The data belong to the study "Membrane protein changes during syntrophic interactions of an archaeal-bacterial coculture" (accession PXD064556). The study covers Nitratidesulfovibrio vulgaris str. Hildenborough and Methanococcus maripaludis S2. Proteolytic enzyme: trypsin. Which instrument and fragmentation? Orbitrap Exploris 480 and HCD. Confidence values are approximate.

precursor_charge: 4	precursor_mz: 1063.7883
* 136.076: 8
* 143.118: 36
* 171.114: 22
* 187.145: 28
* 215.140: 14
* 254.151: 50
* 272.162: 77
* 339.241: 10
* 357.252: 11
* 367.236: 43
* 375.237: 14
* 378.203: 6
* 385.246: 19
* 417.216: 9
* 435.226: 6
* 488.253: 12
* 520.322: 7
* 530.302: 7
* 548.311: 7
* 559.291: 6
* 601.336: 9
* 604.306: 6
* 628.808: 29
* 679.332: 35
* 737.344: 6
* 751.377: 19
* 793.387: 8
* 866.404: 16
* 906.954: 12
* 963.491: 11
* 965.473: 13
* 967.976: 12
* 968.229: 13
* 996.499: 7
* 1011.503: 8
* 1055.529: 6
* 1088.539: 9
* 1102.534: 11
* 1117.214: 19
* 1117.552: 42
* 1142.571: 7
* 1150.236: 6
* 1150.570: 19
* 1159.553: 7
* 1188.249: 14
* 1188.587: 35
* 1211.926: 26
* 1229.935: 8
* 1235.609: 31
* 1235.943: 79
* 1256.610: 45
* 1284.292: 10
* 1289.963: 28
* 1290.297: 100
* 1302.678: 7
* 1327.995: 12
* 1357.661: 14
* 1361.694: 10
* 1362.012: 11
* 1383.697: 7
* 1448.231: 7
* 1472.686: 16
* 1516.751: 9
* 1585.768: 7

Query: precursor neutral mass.
The m/z less the proton mass (1.00728), all multiplied by 4, is 4251.124 Da.

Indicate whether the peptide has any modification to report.
No, nothing to report.

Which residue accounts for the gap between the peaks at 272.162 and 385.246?
The gap equals 113.084 and corresponds to leucine or isoleucine (L/I), which has a residue mass of 113.084.

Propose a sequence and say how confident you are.
#1 GITIYAANVSMVHEYSGKEYLINLIDTPGHVDFGGDVTR - near certain, 99%

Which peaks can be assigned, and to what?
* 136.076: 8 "immonium Y"
* 143.118: 36 "a2+"
* 171.114: 22 "b2+"
* 187.145: 28 "int(IT-CO)"
* 215.140: 14 "int(IT)"
* 254.151: 50 "b3-H2O+"
* 272.162: 77 "b3+"
* 339.241: 10 "?"
* 357.252: 11 "a4+"
* 367.236: 43 "b4-H2O+"
* 375.237: 14 "y3+"
* 378.203: 6 "int(TIY)"
* 385.246: 19 "b4+"
* 417.216: 9 "int(VSMV)"
* 435.226: 6 "?"
* 488.253: 12 "?"
* 520.322: 7 "?"
* 530.302: 7 "b5-H2O+"
* 548.311: 7 "b5+"
* 559.291: 6 "?"
* 601.336: 9 "b6-H2O+"
* 604.306: 6 "y6+"
* 628.808: 29 "y12++"
* 679.332: 35 "y13++"
* 737.344: 6 "?"
* 751.377: 19 "y7+"
* 793.387: 8 "y15++"
* 866.404: 16 "y8+"
* 906.954: 12 "y17++"
* 963.491: 11 "y18++"
* 965.473: 13 "y9+"
* 967.976: 12 "?"
* 968.229: 13 "?"
* 996.499: 7 "?"
* 1011.503: 8 "y27+++"
* 1055.529: 6 "?"
* 1088.539: 9 "?"
* 1102.534: 11 "y10+"
* 1117.214: 19 "y30+++"
* 1117.552: 42 "y30+++ iso1"
* 1142.571: 7 "?"
* 1150.236: 6 "y31+++"
* 1150.570: 19 "y31+++ iso1"
* 1159.553: 7 "y11+"
* 1188.249: 14 "y32+++"
* 1188.587: 35 "y32+++ iso1"
* 1211.926: 26 "y33+++"
* 1229.935: 8 "?"
* 1235.609: 31 "y34+++"
* 1235.943: 79 "b34+++"
* 1256.610: 45 "y12+"
* 1284.292: 10 "?"
* 1289.963: 28 "y35+++"
* 1290.297: 100 "y35+++ iso1"
* 1302.678: 7 "?"
* 1327.995: 12 "?"
* 1357.661: 14 "y13+"
* 1361.694: 10 "?"
* 1362.012: 11 "?"
* 1383.697: 7 "y25++"
* 1448.231: 7 "b26++"
* 1472.686: 16 "y14+"
* 1516.751: 9 "y27++"
* 1585.768: 7 "y15+"